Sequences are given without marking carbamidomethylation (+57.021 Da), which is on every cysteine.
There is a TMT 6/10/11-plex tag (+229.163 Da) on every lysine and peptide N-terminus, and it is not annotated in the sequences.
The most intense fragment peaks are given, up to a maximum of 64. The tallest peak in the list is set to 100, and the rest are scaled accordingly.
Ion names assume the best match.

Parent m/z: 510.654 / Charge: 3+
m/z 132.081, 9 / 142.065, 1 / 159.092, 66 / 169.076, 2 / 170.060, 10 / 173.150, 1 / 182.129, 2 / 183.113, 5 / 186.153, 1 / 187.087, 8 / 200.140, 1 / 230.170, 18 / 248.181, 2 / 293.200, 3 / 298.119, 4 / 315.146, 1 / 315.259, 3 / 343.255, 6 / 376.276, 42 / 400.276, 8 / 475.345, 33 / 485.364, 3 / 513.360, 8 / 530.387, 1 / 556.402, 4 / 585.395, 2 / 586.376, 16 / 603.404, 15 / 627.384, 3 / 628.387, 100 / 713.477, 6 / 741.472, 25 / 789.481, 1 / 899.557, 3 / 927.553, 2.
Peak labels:
376.276: y1 +K
475.345: y2 +V
603.404: y3 +Q
789.481: y4 +W
343.255: b1 +L
400.276: b2 +G
513.360: b3 +L
628.387: b4 +D
741.472: b5 +L
927.553: b6 +W
585.395: y3-H2O
586.376: y3-NH3
315.259: a1
485.364: a3
713.477: a5
899.557: a6
315.146: int. WQ
159.092: Imm-W
230.170: cleaved tag
Likeliest peptide: LGLDLWQVK
Estimated confidence: 0.99
Not ruled out: none close
Mods: only the fixed ones
Backbone bonds with an ion: 8 of 8
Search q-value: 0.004
Neutral mass: 1528.940 Da
Specificity: one end was not made by the enzyme
Residues whose order the peaks leave open: none

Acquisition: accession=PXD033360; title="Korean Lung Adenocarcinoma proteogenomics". Derived from Homo sapiens. Experimental condition: material: lung tissue; clinical group: never-smoker lung adenocarcinoma without EGFR or ALK alteration; extract: tryptic peptides, high-pH reversed-phase fraction, global proteome; fraction: 1. The protease here was trypsin. Acquisition: HCD on Q Exactive.